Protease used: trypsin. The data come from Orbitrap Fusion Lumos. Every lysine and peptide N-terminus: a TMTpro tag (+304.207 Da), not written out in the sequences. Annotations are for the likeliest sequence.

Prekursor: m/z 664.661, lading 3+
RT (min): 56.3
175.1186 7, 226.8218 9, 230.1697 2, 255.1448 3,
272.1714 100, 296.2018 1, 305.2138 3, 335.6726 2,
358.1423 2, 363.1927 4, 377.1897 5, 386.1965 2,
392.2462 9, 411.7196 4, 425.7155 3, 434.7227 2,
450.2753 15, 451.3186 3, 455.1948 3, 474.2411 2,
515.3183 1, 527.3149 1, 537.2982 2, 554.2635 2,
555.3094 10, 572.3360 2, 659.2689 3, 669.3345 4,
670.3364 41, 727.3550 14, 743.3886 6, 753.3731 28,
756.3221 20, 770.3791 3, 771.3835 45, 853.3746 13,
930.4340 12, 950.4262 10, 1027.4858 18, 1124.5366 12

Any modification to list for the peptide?
No, none.

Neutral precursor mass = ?
The m/z less the proton mass (1.00728), all multiplied by 3, is 1990.961 Da.

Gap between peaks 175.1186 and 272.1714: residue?
It works out to 97.0528, which fits proline (P) (residue mass 97.0528).

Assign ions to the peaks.
175.12 is y1 | 272.17 is y2 | 930.43 is y8 | 1027.49 is y9 | 1124.54 is y10 | 392.25 is b1 | 555.31 is b2 | 670.34 is b3 | 771.38 is b4 | 255.14 is y2-17 | 554.26 is y10-17^2 | 537.30 is b2-18 | 753.37 is b4-18 | 527.31 is a2 | 743.39 is a4 | 358.14 is internal-PME | 455.19 is internal-PPME | 659.27 is internal-PMEVSD | 305.21 is whole tag

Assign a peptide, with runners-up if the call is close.
SYDTPPPPMEVSDPR - firm

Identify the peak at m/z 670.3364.
m/z 670.3364 is due to b3, that is, the first 3 residues (SYD), charge 1+.

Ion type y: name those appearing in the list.
y1, y2, y8, y9 and y10.

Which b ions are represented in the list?
b1, b2, b3 and b4.